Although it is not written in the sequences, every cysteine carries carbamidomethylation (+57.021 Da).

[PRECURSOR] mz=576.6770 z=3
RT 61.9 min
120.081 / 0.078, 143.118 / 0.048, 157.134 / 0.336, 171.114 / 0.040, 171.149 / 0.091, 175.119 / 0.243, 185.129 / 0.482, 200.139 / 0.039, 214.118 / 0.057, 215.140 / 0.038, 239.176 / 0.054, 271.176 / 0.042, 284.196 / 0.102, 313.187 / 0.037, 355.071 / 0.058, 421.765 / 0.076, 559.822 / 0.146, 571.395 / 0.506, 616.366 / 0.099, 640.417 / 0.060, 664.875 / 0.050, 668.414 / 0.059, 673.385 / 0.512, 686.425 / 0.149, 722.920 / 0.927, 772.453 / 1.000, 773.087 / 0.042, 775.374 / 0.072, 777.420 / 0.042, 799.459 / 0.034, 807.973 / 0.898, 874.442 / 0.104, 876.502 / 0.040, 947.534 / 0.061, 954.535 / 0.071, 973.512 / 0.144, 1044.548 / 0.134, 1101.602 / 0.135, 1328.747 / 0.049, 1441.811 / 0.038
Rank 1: IAVVNLFERDGLLLR, probability 0.99
Modifications: none
Molecular formula: C79H134N22O21
Precursor mass error: -0.1 ppm
Share of listed intensity explained: 86%
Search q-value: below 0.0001
Protein match: AB hydrolase-1 domain-containing protein (FUG_LOCUS89299, A0A2H3HI74)
Residues: 214-228
Peaks accounted for:
772.453: y13 2+
722.920: y12 2+
807.973: y14 2+
673.385: y11 2+
571.395: y5
185.129: b2
157.134: a2
175.119: y1
686.425: y6
559.822: y9 2+
1101.602: y9-NH3
284.196: b3
616.366: y10 2+
120.081: F immonium
421.765: y7 2+
954.535: y8-NH3
668.414: y6-H2O
214.118: internal VN
664.875: y11-NH3 2+
1328.747: y11-NH3
143.118: internal AV-CO
271.176: y2-NH3
171.114: internal AV
313.187: internal VVN
799.459: y14-NH3 2+

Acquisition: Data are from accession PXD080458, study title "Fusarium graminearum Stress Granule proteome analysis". The sample derives from Fusarium graminearum. The sample: extract: stress granule-enriched fraction. The digesting enzyme was trypsin. The measurements were made on Q Exactive.